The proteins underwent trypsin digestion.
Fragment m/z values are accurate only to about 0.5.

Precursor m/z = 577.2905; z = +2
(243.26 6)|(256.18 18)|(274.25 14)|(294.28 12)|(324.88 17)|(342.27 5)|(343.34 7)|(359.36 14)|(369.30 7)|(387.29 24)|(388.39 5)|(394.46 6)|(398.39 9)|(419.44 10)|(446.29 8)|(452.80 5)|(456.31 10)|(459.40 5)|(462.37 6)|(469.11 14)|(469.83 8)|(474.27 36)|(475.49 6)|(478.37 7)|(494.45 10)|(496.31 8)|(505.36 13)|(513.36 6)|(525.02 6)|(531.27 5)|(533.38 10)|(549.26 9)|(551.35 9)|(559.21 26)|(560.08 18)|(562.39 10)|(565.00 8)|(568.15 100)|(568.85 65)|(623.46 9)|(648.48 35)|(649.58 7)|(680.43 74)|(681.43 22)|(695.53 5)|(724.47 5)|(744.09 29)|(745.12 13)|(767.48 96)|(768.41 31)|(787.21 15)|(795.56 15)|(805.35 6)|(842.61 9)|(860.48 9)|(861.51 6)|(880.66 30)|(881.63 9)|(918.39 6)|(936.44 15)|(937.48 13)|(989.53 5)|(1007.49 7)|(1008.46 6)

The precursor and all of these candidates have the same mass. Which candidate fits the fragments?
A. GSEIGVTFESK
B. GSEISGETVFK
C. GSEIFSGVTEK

Option B.

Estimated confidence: secure
Fragment assignments: 294.28 y2, 494.45 y4, 623.46 y5, 680.43 y6, 767.48 y7, 880.66 y8, 505.36 y9^2, 274.25 b3, 387.29 b4, 474.27 b5, 531.27 b6, 860.48 b9, 1007.49 b10, 256.18 b3-H2O, 369.30 b4-H2O, 456.31 b5-H2O, 513.36 b6-H2O, 989.53 b10-H2O, 359.36 a4, 446.29 a5, 568.15 prec-H2O^2, 388.39 b4 iso1, 681.43 y6 iso1, 768.41 y7 iso1, 861.51 b9 iso1, 881.63 y8 iso1